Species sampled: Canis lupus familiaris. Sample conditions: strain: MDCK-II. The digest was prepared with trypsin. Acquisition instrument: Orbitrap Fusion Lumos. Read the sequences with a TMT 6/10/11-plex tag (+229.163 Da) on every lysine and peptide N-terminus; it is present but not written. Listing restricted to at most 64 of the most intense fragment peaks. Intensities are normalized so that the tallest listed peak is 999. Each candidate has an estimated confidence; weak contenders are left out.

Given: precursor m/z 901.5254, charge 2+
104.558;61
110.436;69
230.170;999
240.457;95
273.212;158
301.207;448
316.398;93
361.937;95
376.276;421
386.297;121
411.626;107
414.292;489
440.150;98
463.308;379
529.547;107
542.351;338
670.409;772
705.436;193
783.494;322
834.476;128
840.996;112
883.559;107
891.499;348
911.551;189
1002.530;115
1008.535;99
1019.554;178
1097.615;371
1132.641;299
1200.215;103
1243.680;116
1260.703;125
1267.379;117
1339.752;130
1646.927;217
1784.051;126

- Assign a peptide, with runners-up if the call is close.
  {"ALQQLQGELESK": "very strong, 99%"}

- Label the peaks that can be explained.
  230.170 (whole tag), 273.212 (a1), 301.207 (b1), 376.276 (y1), 386.297 (a2), 414.292 (b2), 463.308 (y2), 542.351 (b3), 670.409 (b4), 705.436 (y4), 783.494 (b5), 834.476 (y5), 883.559 (a6), 891.499 (y6), 911.551 (b6), 1002.530 (y7-NH3), 1019.554 (y7), 1097.615 (b8), 1132.641 (y8), 1243.680 (y9-NH3), 1260.703 (y9), 1339.752 (b10)

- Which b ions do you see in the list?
  b1, b2, b3, b4, b5, b6, b8 and b10.

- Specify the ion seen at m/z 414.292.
  m/z 414.292 represents b2, namely the first 2 residues (AL), charge 1+.

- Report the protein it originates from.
  Phosphodiesterase 4D interacting protein (PDE4DIP, A0A8P0PC41), residues 495 to 506.

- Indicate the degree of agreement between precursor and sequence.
  Against the calculated m/z of 901.5248, the error is +0.6 ppm.